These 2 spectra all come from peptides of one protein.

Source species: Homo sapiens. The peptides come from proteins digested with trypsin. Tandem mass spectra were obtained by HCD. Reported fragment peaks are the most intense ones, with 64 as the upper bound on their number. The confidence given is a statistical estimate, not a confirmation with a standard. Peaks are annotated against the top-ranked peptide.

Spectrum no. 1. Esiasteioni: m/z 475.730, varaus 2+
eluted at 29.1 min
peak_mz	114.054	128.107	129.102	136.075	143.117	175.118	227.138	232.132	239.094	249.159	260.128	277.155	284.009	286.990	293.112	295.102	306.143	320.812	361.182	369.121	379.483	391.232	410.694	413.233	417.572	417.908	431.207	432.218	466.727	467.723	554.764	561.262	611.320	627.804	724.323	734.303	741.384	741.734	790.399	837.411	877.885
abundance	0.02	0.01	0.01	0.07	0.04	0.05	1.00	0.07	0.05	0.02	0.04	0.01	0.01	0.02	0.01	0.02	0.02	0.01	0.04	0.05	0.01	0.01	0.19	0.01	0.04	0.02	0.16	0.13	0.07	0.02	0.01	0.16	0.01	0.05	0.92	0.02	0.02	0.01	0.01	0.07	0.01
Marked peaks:
  175.118 y_1 +R
  361.182 y_3 +GE
  432.218 y_4 +A
  561.262 y_5 +E
  724.323 y_6 +Y
  837.411 y_7 +L
  114.054 b_1 +[Acetyl]-A
  227.138 b_2 +L
  410.694 y_7-NH3++
  466.727 p-H2O++
  249.159 int LY-CO
  277.155 int LY
  293.112 int YE
  136.075 immonium Y
Candidate sequences:
#1 [Acetyl]-ALYEAGER - 99%

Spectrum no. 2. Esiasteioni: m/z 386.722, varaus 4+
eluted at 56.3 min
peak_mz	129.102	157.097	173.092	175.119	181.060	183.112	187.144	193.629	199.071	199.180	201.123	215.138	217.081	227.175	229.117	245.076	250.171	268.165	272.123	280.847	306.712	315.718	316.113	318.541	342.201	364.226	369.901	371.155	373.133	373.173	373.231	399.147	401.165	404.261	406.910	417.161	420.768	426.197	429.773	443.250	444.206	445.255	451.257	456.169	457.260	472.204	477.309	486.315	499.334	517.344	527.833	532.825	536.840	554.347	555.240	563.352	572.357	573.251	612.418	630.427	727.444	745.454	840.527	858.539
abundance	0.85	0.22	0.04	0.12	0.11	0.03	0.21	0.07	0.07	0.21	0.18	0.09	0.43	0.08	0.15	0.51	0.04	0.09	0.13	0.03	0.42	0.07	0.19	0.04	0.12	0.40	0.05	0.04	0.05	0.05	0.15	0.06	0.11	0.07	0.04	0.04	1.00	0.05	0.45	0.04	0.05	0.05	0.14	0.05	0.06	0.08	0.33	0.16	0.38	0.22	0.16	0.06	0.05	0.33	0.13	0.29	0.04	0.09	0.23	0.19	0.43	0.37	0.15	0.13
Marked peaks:
  175.119 y_1 +R
  404.261 y_3 +TK
  517.344 y_4 +L
  630.427 y_5 +I
  315.718 y_5++
  745.454 y_6 +D
  373.231 y_6++
  858.539 y_7 +I
  429.773 y_7++
  486.315 y_8++ +I
  536.840 y_9++ +T
  572.357 y_10++ +A
  157.097 b_2 +GV
  272.123 b_3 +D
  401.165 b_4 +E
  472.204 b_5 +A
  573.251 b_6 +T
  193.629 y_3-H2O++
  499.334 y_4-H2O
  250.171 y_4-H2O++
  612.418 y_5-H2O
  306.712 y_5-H2O++
  727.444 y_6-H2O
  364.226 y_6-H2O++
  840.527 y_7-H2O
  420.768 y_7-H2O++
  477.309 y_8-H2O++
  527.833 y_9-H2O++
  563.352 y_10-H2O++
  555.240 b_6-H2O
  129.102 a_2
  373.173 a_4
  444.206 a_5
  173.092 int AT
  187.144 int TI-CO
  199.180 int II-CO
  201.123 int ID-CO
  215.138 int TI
  217.081 int DE-CO
  227.175 int II
  229.117 int ID
  245.076 int DE
  316.113 int DEA
  342.201 int IID
  417.161 int DEAT
  443.250 int TIID
Candidate sequences:
#1 GVDEATIIDILTKR - 99%

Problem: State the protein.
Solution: Annexin A1 (ANXA1, P04083).

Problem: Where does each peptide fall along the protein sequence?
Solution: GVDEATIIDILTKR (59-72), ALYEAGER (205-212).

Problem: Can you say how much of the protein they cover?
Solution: 22 out of 346 residues (6%).